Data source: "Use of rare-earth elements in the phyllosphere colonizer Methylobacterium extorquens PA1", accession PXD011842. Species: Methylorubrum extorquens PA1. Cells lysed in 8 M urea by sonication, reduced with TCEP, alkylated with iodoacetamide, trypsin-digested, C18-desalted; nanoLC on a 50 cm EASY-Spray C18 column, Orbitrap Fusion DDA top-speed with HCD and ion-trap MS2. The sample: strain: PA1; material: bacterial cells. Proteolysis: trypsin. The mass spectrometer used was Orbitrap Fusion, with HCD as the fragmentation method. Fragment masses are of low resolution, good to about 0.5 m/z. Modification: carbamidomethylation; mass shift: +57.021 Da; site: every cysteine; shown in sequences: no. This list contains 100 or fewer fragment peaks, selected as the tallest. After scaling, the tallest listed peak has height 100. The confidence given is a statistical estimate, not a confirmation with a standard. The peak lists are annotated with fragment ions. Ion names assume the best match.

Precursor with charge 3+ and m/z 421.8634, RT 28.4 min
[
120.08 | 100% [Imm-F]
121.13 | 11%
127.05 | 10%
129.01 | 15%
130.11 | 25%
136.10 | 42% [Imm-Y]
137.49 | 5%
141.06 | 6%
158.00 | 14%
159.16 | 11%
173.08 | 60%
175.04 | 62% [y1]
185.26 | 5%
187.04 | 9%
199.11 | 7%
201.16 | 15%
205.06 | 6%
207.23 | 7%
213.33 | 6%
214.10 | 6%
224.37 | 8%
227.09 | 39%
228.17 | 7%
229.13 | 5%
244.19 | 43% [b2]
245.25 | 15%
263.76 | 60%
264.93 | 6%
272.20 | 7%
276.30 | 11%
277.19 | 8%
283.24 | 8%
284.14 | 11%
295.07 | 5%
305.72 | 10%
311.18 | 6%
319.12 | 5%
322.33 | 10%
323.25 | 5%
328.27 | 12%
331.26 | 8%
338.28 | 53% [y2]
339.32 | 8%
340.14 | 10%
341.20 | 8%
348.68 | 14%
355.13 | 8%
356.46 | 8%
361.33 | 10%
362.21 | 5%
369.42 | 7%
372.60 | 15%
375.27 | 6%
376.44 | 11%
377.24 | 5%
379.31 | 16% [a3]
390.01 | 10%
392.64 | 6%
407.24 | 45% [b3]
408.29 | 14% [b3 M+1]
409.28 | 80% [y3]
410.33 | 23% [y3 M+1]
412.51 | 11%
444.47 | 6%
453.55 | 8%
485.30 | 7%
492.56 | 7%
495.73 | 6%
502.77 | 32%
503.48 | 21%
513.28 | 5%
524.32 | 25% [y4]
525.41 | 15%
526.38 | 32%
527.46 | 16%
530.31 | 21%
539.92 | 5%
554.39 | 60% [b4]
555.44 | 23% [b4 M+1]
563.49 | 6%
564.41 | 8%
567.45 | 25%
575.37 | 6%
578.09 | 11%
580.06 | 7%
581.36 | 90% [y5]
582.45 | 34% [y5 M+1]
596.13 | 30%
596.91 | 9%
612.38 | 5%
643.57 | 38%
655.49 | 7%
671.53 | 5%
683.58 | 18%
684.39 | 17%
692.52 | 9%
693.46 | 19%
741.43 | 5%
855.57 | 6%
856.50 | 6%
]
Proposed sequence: SRYFEGDAYR - 0.99
Calculated mass: 1262.5680 Da; Precursor mass error: +0.3 ppm; Intensity explained: 41%; Backbone bonds with an ion: 8 of 9; Protein match: Amidinotransferase (gatm, A0A1S1P0T0); Position in protein: 165-174; Taxon: Methylorubrum extorquens